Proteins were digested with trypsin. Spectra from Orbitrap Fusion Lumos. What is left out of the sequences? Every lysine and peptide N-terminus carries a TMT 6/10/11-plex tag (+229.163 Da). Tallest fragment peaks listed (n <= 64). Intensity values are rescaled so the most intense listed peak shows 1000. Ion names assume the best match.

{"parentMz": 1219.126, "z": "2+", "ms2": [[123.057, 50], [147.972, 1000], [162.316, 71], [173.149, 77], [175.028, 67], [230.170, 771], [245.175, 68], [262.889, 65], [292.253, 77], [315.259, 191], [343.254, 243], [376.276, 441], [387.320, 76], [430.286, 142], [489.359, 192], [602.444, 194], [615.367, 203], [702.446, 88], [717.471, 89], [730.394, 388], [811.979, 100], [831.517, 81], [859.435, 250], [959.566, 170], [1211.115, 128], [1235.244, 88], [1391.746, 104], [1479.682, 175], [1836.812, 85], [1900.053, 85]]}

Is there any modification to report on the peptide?
No, there is none to report.

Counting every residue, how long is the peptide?
The peptide has 19 residues.

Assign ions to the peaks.
376.276 y1; 489.359 y2; 602.444 y3; 717.471 y4; 831.517 y5; 959.566 y6; 343.254 b1; 430.286 b2; 615.367 b4; 730.394 b5; 859.435 b6; 315.259 a1; 230.170 cleaved tag

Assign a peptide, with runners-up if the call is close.
LSGQDESTAGTSDQNDILK
Assignment confidence: near certain, 99%